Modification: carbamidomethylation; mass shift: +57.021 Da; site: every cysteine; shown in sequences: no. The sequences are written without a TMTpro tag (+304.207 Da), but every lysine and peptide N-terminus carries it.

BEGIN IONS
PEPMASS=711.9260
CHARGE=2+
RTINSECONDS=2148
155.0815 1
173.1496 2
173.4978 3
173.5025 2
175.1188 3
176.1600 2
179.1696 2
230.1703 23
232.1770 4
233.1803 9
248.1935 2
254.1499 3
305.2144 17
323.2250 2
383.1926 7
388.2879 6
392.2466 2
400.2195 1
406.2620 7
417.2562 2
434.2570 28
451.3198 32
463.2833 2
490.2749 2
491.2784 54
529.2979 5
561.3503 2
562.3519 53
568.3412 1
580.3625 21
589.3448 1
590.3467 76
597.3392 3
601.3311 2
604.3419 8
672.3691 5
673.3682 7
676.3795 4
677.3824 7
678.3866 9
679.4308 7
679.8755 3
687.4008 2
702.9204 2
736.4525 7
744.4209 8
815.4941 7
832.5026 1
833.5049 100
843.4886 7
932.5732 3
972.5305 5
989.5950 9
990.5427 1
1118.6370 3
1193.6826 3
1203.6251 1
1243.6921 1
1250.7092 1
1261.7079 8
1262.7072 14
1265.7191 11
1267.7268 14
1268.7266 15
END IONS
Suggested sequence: EGVPGVEK
Match confidence: 99%
Modified residues: only the fixed ones
Calculated monoisotopic mass: 1421.8375 Da
Matched intensity: 70%
Bond coverage: 7 of 7
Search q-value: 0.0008
From protein: AP-3 complex subunit delta-1 (Ap3d1, F7F0K5)
Annotation:
155.0815	int. PG
254.1499	int. GVP
305.2144	whole tag
383.1926	int. PGVE
406.2620	a1
417.2562	y5²⁺
434.2570	b1
451.3198	y1
463.2833	a2
491.2784	b2
562.3519	a3
580.3625	y2
590.3467	b3
679.4308	y3
687.4008	b4
702.9204	parent-H2O²⁺
736.4525	y4
744.4209	b5
815.4941	y5-H2O
833.5049	y5
843.4886	b6
932.5732	y6
972.5305	b7
989.5950	y7

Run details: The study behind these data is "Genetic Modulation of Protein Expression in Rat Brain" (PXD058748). Sample from Rattus norvegicus. Proteins were subjected to digestion with trypsin. Mass spectrometer Orbitrap Fusion, fragmentation HCD.